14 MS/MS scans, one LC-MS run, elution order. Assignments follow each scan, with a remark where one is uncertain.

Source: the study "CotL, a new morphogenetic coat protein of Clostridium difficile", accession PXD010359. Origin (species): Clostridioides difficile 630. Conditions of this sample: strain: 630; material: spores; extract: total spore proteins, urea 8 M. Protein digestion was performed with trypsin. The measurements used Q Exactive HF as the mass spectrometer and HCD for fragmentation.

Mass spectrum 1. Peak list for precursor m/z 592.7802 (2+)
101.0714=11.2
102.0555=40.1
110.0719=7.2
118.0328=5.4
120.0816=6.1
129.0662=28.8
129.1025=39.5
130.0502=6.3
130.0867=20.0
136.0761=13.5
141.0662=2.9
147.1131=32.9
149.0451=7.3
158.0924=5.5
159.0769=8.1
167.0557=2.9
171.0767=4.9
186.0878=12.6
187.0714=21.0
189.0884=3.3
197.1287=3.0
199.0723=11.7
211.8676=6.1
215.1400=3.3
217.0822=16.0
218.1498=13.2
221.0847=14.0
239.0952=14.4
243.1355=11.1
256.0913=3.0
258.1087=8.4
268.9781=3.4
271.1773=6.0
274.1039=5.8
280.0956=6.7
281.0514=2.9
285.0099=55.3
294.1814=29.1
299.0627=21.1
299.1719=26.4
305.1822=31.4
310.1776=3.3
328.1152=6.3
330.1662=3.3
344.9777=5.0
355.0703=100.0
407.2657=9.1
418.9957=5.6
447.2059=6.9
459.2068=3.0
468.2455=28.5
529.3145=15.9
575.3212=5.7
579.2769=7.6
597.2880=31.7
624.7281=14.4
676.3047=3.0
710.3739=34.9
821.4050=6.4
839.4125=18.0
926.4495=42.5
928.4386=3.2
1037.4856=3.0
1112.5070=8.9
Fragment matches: 147.1131 [y1+ +K], 218.1498 [y2+ +A], 305.1822 [y3+ +S], 468.2455 [y4+ +Y], 597.2880 [y5+ +E], 710.3739 [y6+ +L], 839.4125 [y7+ +E], 926.4495 [y8+ +S], 1112.5070 [y10+ +GE], 129.0662 [b2+ +AG], 258.1087 [b3+ +E], 129.1025 [y1-H2O+], 130.0867 [y1-NH3+], 579.2769 [y5-H2O+], 821.4050 [y7-H2O+], 1037.4856 [y9-H2O+], 101.0714 [a2+], 256.0913 [int. GES-H2O], 274.1039 [int. GES], 330.1662 [int. SEL], 459.2068 [int. ESEL], 102.0555 [imm E], 136.0761 [imm Y]
Best candidate: AGESELEYSAK via the M+1 peak
Estimated probability: 99%
Competing matches: none
Intensity explained: 46%
Taxon: Clostridioides difficile
Measured neutral mass: 1183.546 Da (M+1 peak)

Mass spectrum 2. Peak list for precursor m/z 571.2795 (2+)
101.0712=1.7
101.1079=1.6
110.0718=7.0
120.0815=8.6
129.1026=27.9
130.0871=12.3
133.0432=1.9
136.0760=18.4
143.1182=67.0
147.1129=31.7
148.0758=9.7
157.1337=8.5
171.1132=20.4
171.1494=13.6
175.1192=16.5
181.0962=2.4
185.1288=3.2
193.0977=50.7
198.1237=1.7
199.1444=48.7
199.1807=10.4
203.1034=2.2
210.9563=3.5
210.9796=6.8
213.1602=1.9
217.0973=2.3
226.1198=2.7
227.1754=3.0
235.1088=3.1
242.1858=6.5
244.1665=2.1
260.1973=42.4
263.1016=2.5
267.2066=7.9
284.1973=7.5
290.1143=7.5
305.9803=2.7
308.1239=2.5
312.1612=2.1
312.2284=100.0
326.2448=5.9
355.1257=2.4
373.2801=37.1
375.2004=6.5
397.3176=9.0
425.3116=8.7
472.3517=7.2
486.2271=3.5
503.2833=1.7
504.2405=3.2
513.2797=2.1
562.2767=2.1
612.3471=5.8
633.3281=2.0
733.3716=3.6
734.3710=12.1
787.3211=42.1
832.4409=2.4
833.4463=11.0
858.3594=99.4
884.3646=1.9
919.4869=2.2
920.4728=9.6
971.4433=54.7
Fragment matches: 175.1192 [y1+ +R], 375.2004 [y3+ +AE], 504.2405 [y4+ +E], 787.3211 [y7+ +D[Dehydrated]GE], 858.3594 [y8+ +A], 971.4433 [y9+ +L], 486.2271 [y9++], 171.1132 [b2+ +GI], 284.1973 [b3+ +L], 143.1182 [a2+], 562.2767 [prec-H2O++], 355.1257 [int. AD[Dehydrated]GE]
Best candidate: GILAD[Dehydrated]GEEAER
Estimated probability: 65%
Competing matches: GILADGE[Dehydrated]EAER (prob. 20%)
Taxon: Clostridioides difficile
Measured neutral mass: 1140.544 Da

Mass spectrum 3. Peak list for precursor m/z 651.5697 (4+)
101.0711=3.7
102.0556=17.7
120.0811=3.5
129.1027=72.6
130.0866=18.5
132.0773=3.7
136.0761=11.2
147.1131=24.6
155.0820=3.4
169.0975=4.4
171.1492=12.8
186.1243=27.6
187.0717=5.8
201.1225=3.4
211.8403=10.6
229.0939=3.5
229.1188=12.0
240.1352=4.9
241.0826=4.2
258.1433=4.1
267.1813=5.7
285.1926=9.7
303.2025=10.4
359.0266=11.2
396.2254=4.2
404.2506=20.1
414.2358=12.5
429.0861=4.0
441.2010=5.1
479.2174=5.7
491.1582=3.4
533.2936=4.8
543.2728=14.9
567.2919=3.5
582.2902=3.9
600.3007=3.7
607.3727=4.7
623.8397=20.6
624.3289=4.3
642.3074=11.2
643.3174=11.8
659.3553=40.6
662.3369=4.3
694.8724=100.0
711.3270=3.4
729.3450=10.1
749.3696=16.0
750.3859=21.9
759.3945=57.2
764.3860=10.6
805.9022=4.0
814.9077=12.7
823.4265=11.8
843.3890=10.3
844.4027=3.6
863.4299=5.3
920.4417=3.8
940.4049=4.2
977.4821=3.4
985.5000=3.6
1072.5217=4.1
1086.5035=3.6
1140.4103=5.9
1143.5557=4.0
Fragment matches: 147.1131 [y1+ +K], 303.2025 [y3+ +GV], 404.2506 [y4+ +T], 533.2936 [y5+ +E], 662.3369 [y6+ +E], 749.3696 [y7+ +S], 977.4821 [y9+ +EV], 567.2919 [y10++ +R], 623.8397 [y11++ +L], 659.3553 [y12++ +A], 694.8724 [y13++ +A], 759.3945 [y14++ +E], 823.4265 [y15++ +Q], 186.1243 [b2+ +GK], 285.1926 [b3+ +V], 414.2358 [b4+ +E], 543.2728 [b5+ +E], 600.3007 [b6+ +G], 729.3450 [b7+ +E], 843.3890 [b8+ +N], 479.2174 [b9++ +N], 129.1027 [y1-H2O+], 130.0866 [y1-NH3+], 258.1433 [y5-H2O++], 750.3859 [y14-H2O++], 814.9077 [y15-NH3++], 1086.5035 [y20-NH3++], 169.0975 [b2-NH3+], 267.1813 [b3-H2O+], 396.2254 [b4-H2O+], 582.2902 [b6-H2O+], 711.3270 [b7-H2O+], 940.4049 [b9-NH3+], 187.0717 [int. EG], 201.1225 [int. VE-CO], 229.0939 [int. NN], 229.1188 [int. VE], 101.0711 [imm Q], 102.0556 [imm E]
Best candidate: GKVEEGENNQEAALREVSEETGVK via the M+1 peak
Estimated probability: 99%
Competing matches: none
Intensity explained: 80%
Taxon: Clostridioides difficile
Measured neutral mass: 2602.250 Da (M+1 peak)

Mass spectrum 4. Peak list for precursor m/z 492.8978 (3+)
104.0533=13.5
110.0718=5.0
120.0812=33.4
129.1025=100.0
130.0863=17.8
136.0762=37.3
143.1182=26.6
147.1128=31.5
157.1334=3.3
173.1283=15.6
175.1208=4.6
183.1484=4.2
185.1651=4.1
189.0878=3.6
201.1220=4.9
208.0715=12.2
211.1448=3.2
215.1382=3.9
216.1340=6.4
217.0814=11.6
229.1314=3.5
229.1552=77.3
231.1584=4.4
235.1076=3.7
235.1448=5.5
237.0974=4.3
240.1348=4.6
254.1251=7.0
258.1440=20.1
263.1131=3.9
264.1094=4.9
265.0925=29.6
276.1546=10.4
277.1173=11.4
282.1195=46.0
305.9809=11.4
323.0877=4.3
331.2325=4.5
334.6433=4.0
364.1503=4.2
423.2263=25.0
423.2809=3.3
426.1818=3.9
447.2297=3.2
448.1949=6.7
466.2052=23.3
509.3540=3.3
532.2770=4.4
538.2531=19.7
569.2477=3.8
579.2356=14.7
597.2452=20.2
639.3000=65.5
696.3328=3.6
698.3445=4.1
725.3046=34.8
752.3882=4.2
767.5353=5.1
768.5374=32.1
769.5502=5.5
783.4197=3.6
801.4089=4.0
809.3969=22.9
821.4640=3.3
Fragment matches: 147.1128 [y1+ +K], 276.1546 [y2+ +E], 423.2263 [y3+ +F], 538.2531 [y4+ +D], 639.3000 [y5+ +T], 752.3882 [y6+ +I], 809.3969 [y7+ +G], 282.1195 [b2+ +[Carbamidomethyl]-SH], 466.2052 [b4+ +PS], 597.2452 [b5+ +M], 334.6433 [b6++ +A], 725.3046 [b7+ +G], 129.1025 [y1-H2O+], 130.0863 [y1-NH3+], 258.1440 [y2-H2O+], 264.1094 [b2-H2O+], 448.1949 [b4-H2O+], 579.2356 [b5-H2O+], 254.1251 [a2+], 569.2477 [a5+], 189.0878 [int. TD-CO], 215.1382 [int. IT], 217.0814 [int. TD], 277.1173 [int. FE], 364.1503 [int. TDF], 104.0533 [imm M], 110.0718 [imm H], 120.0812 [imm F]
Best candidate: [Carbamidomethyl]-SHPSMAGITDFEK
Estimated probability: 55%
Competing matches: SH[Carbamidomethyl]PSMAGITDFEK (prob. 15%)
Measured neutral mass: 1475.672 Da

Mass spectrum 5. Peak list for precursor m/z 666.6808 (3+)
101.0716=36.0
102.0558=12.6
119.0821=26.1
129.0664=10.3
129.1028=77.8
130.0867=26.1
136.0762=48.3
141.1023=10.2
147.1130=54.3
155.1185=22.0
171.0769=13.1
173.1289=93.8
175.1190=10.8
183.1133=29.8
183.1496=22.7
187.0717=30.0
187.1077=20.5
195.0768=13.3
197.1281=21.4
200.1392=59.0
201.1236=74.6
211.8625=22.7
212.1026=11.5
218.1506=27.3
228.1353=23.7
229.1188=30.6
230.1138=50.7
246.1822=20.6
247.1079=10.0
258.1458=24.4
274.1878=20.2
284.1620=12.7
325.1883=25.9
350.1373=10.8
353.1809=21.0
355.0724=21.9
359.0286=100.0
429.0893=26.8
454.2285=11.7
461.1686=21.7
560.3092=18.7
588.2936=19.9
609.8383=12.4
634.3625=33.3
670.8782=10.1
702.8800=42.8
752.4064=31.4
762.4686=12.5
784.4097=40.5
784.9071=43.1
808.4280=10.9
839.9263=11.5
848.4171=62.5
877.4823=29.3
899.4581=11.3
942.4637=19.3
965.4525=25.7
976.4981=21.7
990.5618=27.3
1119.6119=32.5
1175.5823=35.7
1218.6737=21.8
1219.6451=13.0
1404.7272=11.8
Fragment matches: 147.1130 [y1+ +K], 218.1506 [y2+ +A], 634.3625 [y6+], 762.4686 [y7+ +K], 877.4823 [y8+ +D], 990.5618 [y9+ +L], 1119.6119 [y10+ +E], 560.3092 [y10++], 1218.6737 [y11+ +V], 609.8383 [y11++], 1404.7272 [y13+ +GE], 702.8800 [y13++], 784.4097 [y14++ +Y], 942.4637 [y17++ +STQ], 201.1236 [b2+ +IS], 129.1028 [y1-H2O+], 130.0867 [y1-NH3+], 200.1392 [y2-H2O+], 670.8782 [y13-CH4SO++], 752.4064 [y14-CH4SO++], 839.9263 [y15-NH3++], 183.1133 [b2-H2O+], 284.1620 [b3-H2O+], 173.1289 [a2+], 350.1373 [int. YGE], 101.0716 [imm Q], 102.0558 [imm E], 136.0762 [imm Y], 784.9071 [y14++ M+1]
Best candidate: ISTQYGEVELDKGLM[Oxidation]VAK via the M+1 peak
Estimated probability: 99%
Competing matches: none
Intensity explained: 53%
Taxon: Clostridioides difficile
Measured neutral mass: 1997.021 Da (M+1 peak)

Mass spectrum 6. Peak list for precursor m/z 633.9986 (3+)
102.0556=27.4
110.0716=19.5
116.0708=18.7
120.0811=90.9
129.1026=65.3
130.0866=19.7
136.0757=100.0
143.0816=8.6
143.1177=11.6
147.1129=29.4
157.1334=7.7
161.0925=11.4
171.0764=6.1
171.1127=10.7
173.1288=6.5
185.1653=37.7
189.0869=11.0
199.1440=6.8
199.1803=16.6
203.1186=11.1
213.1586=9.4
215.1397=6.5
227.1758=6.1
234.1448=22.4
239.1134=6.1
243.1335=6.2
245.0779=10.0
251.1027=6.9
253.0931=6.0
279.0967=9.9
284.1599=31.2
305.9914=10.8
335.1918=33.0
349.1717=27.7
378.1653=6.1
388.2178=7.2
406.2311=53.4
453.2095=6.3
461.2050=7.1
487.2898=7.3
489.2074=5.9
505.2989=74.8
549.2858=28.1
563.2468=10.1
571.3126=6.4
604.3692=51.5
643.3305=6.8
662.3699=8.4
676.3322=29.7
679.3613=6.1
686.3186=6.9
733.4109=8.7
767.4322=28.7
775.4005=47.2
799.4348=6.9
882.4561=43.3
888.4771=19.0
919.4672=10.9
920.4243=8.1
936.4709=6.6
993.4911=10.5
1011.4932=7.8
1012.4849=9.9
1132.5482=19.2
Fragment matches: 147.1129 [y1+ +K], 234.1448 [y2+ +S], 335.1918 [y3+ +T], 406.2311 [y4+ +A], 505.2989 [y5+ +V], 604.3692 [y6+ +V], 767.4322 [y7+ +Y], 882.4561 [y8+ +D], 1011.4932 [y9+ +E], 213.1586 [b2+ +VL], 571.3126 [b5+ +KDD], 775.4005 [b7+ +FG], 888.4771 [b8+ +L], 1132.5482 [b10+ +ED], 129.1026 [y1-H2O+], 130.0866 [y1-NH3+], 388.2178 [y4-H2O+], 487.2898 [y5-H2O+], 993.4911 [y9-H2O+], 185.1653 [a2+], 143.1177 [int. GL-CO], 161.0925 [int. TS-CO], 171.0764 [int. TS-H2O], 171.1127 [int. GL], 189.0869 [int. TS], 199.1440 [int. VV], 215.1397 [int. LE-CO], 243.1335 [int. LE], 245.0779 [int. ED], 251.1027 [int. DY-CO], 279.0967 [int. DY], 378.1653 [int. DYV], 102.0556 [imm E], 120.0811 [imm F], 136.0757 [imm Y]
Best candidate: VLKDDFGLEDYVVATSK via the M+1 peak
Estimated probability: 99%
Competing matches: none
Intensity explained: 73%
Taxon: Clostridioides difficile
Measured neutral mass: 1898.974 Da (M+1 peak)

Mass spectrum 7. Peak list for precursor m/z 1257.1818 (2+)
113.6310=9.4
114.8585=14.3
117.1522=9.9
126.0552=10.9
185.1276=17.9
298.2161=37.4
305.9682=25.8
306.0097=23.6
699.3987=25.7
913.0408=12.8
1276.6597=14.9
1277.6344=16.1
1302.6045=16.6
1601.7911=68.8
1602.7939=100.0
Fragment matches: 1601.7911 [y15+], 185.1276 [b2+ +LA], 298.2161 [b3+ +L], 699.3987 [b8+], 1602.7939 [y15+ M+1]
Best candidate: LALVTSGGIVPIDNPDKIESSSATK via the M+1 peak
Estimated probability: 60%
Competing matches: none
Measured neutral mass: 2512.349 Da (M+1 peak)

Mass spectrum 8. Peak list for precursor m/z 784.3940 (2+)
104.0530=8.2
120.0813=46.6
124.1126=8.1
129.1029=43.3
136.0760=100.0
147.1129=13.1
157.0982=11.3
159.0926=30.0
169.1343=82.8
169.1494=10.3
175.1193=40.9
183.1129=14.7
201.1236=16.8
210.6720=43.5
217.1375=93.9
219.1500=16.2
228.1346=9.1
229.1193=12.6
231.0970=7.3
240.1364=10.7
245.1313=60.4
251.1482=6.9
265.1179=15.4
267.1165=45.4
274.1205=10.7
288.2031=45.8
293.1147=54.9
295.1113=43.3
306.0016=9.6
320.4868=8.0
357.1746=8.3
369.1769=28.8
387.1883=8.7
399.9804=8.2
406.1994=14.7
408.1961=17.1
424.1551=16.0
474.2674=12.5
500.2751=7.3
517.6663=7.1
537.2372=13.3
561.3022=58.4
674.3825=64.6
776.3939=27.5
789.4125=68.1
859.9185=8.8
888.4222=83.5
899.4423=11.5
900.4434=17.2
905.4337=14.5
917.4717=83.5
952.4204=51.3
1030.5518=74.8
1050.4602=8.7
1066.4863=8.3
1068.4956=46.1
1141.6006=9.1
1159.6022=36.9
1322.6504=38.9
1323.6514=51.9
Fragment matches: 175.1193 [y1+ +R], 288.2031 [y2+ +I], 474.2674 [y4+ +GE], 561.3022 [y5+ +S], 674.3825 [y6+ +I], 789.4125 [y7+ +D], 917.4717 [y8+ +Q], 1030.5518 [y9+ +L], 1159.6022 [y10+ +E], 1322.6504 [y11+ +Y], 245.1313 [b2+ +IM], 408.1961 [b3+ +Y], 537.2372 [b4+ +E], 900.4434 [y8-NH3+], 217.1375 [a2+], 183.1129 [int. IS-H2O], 201.1236 [int. IS], 229.1193 [int. DI], 265.1179 [int. YE-CO], 267.1165 [int. MY-CO], 293.1147 [int. YE], 295.1113 [int. MY], 357.1746 [int. LQD], 387.1883 [int. ISGE], 406.1994 [int. YEL], 424.1551 [int. MYE], 104.0530 [imm M], 136.0760 [imm Y], 1323.6514 [y11+ M+1]
Best candidate: IMYELQDISGEIR via the M+1 peak
Estimated probability: 99%
Competing matches: none
Intensity explained: 62%
Taxon: Clostridioides difficile
Measured neutral mass: 1566.773 Da (M+1 peak)

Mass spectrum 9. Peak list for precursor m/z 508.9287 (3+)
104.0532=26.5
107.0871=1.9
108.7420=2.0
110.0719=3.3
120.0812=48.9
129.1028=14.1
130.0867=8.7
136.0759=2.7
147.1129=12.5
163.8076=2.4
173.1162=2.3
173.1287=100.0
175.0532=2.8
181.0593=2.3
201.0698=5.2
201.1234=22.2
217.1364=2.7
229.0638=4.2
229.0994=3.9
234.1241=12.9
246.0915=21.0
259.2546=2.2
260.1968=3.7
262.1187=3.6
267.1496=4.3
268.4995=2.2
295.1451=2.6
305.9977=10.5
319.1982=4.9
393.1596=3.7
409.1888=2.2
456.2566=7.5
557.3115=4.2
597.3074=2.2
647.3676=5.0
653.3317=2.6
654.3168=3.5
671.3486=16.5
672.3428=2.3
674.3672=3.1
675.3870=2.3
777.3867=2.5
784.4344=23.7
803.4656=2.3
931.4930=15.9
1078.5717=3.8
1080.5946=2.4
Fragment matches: 147.1129 [y1+ +K], 319.1982 [y3+ +TA], 456.2566 [y4+ +H], 557.3115 [y5+ +T], 671.3486 [y6+ +N], 784.4344 [y7+ +L], 931.4930 [y8+ +F], 1078.5717 [y9+ +F], 201.1234 [b2+ +SL], 129.1028 [y1-H2O+], 130.0867 [y1-NH3+], 653.3317 [y6-H2O+], 654.3168 [y6-NH3+], 173.1287 [a2+], 234.1241 [int. NF-CO], 246.0915 [int. MN], 262.1187 [int. NF], 267.1496 [int. FF-CO], 295.1451 [int. FF], 393.1596 [int. MNF], 409.1888 [int. NFF], 104.0532 [imm M], 110.0719 [imm H], 120.0812 [imm F]
Best candidate: SLMNFFLNTHTAK via the M+1 peak
Estimated probability: 99%
Competing matches: none
Intensity explained: 83%
Taxon: Clostridioides difficile
Measured neutral mass: 1523.764 Da (M+1 peak)

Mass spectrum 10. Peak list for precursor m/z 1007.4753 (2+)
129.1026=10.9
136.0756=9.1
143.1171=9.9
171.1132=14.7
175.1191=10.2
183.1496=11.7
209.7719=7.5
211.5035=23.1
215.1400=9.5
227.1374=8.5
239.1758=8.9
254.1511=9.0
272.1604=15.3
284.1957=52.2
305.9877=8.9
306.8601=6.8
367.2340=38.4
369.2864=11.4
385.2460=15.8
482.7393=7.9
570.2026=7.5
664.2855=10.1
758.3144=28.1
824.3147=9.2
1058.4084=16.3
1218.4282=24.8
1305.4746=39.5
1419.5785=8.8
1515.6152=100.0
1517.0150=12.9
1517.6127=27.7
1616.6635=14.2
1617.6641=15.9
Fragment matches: 175.1191 [y1+ +R], 664.2855 [y5+], 824.3147 [y6+ +C[Carbamidomethyl]], 1058.4084 [y8+ +SF], 1218.4282 [y9+ +C[Carbamidomethyl]], 1305.4746 [y10+ +S], 1515.6152 [y12+ +PL], 758.3144 [y12++], 1616.6635 [y13+ +T], 171.1132 [b2+ +IG], 284.1957 [b3+ +I], 143.1171 [a2+], 215.1400 [int. IT], 385.2460 [int. GIIT], 1617.6641 [y13+ M+1]
Best candidate: IGIITPLSC[Carbamidomethyl]SFC[Carbamidomethyl]NTC[Carbamidomethyl]NR via the M+1 peak
Estimated probability: 99%
Competing matches: none
Intensity explained: 61%
Taxon: Clostridioides difficile
Measured neutral mass: 2012.936 Da (M+1 peak)

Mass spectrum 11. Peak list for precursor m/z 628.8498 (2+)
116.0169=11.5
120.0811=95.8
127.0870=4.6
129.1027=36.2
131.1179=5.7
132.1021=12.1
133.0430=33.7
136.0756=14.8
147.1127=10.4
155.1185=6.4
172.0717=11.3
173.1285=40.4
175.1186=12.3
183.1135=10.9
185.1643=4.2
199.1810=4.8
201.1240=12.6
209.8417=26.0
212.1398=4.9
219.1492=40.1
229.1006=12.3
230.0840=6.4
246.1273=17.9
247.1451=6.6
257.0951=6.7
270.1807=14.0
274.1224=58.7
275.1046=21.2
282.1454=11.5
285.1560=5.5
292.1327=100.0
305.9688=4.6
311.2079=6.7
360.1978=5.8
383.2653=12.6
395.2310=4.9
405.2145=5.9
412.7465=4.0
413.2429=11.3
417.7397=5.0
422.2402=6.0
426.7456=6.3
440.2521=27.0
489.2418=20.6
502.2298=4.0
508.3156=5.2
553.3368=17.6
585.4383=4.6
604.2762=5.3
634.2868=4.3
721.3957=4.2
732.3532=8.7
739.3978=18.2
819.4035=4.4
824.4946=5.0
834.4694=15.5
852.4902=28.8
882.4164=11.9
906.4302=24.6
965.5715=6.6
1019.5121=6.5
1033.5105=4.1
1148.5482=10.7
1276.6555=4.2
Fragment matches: 132.1021 [y1+ +L], 292.1327 [y2+ +C[Carbamidomethyl]], 405.2145 [y3+ +I], 183.1135 [b2+ +[Delta:H(2)C(2)]-VG], 311.2079 [b3+ +K], 440.2521 [b4+ +E], 739.3978 [b7+ +PTT], 852.4902 [b8+ +I], 426.7456 [b8++], 965.5715 [b9+ +I], 274.1224 [y2-H2O+], 422.2402 [b4-H2O+], 721.3957 [b7-H2O+], 834.4694 [b8-H2O+], 417.7397 [b8-H2O++], 155.1185 [a2+], 824.4946 [a8+], 413.2429 [int. PTTI], 133.0430 [imm C(cam)]
Best candidate: [Delta:H(2)C(2)]-VGKEPTTIIC[Carbamidomethyl]L
Estimated probability: 75%
Competing matches: none
Measured neutral mass: 1255.685 Da

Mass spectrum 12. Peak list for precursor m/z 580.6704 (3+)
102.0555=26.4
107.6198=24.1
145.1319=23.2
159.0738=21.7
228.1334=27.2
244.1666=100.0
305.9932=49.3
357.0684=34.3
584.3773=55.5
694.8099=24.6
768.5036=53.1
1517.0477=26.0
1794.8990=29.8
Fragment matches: 244.1666 [y2+ +PK], 584.3773 [y5+ +LNL], 768.5036 [y7+ +AI], 159.0738 [b2+ +AS], 228.1334 [int. IN], 102.0555 [imm E]
Best candidate: ASTEIINLEAILNLPK via the M+1 peak
Estimated probability: 90%
Competing matches: none
Intensity explained: 57%
Taxon: Clostridioides difficile
Measured neutral mass: 1738.989 Da (M+1 peak)

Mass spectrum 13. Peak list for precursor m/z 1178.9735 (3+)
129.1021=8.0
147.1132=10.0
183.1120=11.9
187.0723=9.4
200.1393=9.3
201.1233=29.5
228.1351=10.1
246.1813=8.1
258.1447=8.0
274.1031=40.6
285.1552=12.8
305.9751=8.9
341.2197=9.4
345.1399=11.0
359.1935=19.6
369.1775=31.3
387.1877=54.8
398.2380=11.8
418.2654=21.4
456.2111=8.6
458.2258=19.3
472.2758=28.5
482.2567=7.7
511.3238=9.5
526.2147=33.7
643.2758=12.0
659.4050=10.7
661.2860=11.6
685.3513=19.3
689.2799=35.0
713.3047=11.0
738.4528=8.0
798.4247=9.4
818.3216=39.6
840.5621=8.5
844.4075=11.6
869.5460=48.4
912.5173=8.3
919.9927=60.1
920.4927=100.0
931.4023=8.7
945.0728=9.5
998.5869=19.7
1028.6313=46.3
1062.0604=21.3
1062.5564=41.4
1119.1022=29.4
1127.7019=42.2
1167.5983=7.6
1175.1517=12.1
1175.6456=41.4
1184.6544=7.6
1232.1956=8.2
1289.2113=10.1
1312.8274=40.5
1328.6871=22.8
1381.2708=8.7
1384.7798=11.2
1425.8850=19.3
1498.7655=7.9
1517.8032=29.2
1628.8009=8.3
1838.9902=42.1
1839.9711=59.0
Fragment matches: 147.1132 [y1+ +K], 659.4050 [y6+], 869.5460 [y8+ +PI], 998.5869 [y9+ +E], 1384.7798 [y12+ +EEK], 1838.9902 [y16+], 919.9927 [y16++], 1062.5564 [y19++ +GN[Deamidated]I], 1119.1022 [y20++ +I], 1175.6456 [y21++ +L], 1232.1956 [y22++ +I], 1289.2113 [y23++ +N], 1381.2708 [y25++ +AL], 1517.8032 [y28++ +SGE], 201.1233 [b2+ +LS], 387.1877 [b4+ +EG], 844.4075 [b9+], 129.1021 [y1-H2O+], 183.1120 [b2-H2O+], 369.1775 [b4-H2O+], 482.2567 [b5-H2O+], 1167.5983 [b12-NH3+], 359.1935 [a4+], 258.1447 [int. GIS], 274.1031 [int. SEG], 341.2197 [int. LNI], 345.1399 [int. SGEA], 713.3047 [int. PLEDEE], 920.4927 [y16++ M+1]
Best candidate: LSEGISGEALNILIGN[Deamidated]IPLEDEEKEPITANILK via the M+1 peak
Estimated probability: 85%
Competing matches: none
Intensity explained: 53%
Taxon: Clostridioides difficile
Measured neutral mass: 3533.899 Da (M+1 peak)

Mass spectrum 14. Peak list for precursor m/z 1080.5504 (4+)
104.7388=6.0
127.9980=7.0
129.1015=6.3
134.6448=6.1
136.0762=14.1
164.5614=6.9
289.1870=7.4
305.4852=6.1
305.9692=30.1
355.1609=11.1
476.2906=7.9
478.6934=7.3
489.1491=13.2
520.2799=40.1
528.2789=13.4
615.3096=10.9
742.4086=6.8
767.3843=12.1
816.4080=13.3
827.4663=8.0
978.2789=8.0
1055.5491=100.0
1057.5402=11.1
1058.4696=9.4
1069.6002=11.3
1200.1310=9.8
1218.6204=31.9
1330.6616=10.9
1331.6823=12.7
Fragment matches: 289.1870 [y3+ +AAK], 1055.5491 [y11+], 528.2789 [y11++], 1218.6204 [y12+ +Y], 1331.6823 [y13+ +L], 816.4080 [b15++], 1330.6616 [b24++], 129.1015 [y1-H2O+], 355.1609 [int. PQE], 136.0762 [imm Y]
Best candidate: AKEEGRPVGWSTSVFPQELAEVFDLNVLYPENQAAGVAAK via the M+2 peak
Estimated probability: 50%
Competing matches: AKEEGRPVGWSTSVFPQELAEVFDLN[Deamidated]VLYPENQAAGVAAK via the M+1 peak (prob. 10%)
Measured neutral mass: 4318.172 Da (M+2 peak)